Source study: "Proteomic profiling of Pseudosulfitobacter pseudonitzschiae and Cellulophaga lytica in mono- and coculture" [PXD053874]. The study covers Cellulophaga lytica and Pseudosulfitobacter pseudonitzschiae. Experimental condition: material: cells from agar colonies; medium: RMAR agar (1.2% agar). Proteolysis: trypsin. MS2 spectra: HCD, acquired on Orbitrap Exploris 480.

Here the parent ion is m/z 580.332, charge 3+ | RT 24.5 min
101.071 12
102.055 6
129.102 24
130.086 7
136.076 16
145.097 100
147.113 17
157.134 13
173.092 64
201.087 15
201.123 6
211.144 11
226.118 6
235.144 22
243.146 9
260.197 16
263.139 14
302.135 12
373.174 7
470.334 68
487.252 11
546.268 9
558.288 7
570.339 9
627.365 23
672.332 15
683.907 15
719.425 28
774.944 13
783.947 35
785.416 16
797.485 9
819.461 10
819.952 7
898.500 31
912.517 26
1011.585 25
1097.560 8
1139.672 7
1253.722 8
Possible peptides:
- TAEAINKVDNNVPLIK, probability 99%
PTMs: none
Elemental formula: C76H131N21O25
Calculated monoisotopic mass: 1737.9625 Da
Matched intensity: 75%
Bond coverage: 12 of 15
Taxon: Cellulophaga lytica
Neutral mass: 1737.974 Da
Annotated peaks: a2 at 145.10 | y4 at 470.33 | b2 at 173.09 | y14(2+) at 783.95 | y13(2+) at 719.43 | y8 at 912.52 | y9 at 1011.59 | y1-H2O at 129.10 | y11(2+) at 627.37 | y1 at 147.11 | y2 at 260.20 | int. AE at 201.09 | y12(2+) at 683.91 | y14-H2O(2+) at 774.94 | b3 at 302.14 | int. PL at 211.14 | y15(2+) at 819.46 | int. NK at 243.15 | y10(2+) at 570.34 | y7 at 797.49 | y11 at 1253.72 | y10 at 1139.67 | y1-NH3 at 130.09 | b4 at 373.17 | E immonium at 102.06